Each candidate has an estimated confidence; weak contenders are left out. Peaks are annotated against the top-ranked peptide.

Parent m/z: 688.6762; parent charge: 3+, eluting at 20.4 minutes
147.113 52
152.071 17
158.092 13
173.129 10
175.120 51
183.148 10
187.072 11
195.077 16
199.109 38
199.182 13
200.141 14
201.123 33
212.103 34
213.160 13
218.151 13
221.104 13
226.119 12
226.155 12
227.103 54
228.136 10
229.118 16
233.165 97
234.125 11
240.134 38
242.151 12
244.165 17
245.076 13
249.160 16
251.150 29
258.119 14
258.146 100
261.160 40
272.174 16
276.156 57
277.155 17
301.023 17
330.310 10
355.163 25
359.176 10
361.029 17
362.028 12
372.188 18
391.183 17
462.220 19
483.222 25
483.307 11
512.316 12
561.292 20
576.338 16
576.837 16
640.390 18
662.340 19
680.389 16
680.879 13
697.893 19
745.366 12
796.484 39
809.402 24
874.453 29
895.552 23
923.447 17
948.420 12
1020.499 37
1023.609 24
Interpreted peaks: 147.113 = y1 +K | 276.156 = y2 +E | 391.183 = y3 +D | 462.220 = y4 +A | 561.292 = y5 +V | 662.340 = y6 +T | 809.402 = y7 +F | 923.447 = y8 +N | 1020.499 = y9 +P | 261.160 = b2 +FI | 258.146 = y2-H2O | 233.165 = a2
Assignment: FILHM[Oxidation]EEKPNFTVADEK [secure, 99%]
Modified residues: oxidation on M5
Elemental formula: C93H142N22O29S
Calculated mass: 2063.0034 Da
Precursor error: +1.6 ppm
Species: Nitrospira moscoviensis

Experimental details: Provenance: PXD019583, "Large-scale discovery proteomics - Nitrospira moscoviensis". The sample was taken from Nitrospira moscoviensis. The sample: strain: M-1; genome: NZ_CP011801.1; material: cells; medium: NOB mineral salts medium with nitrite; setting: membrane bioreactor, steady state; extract: membrane protein fraction (DDM solubilised). Enzyme: trypsin. Measured on Q Exactive.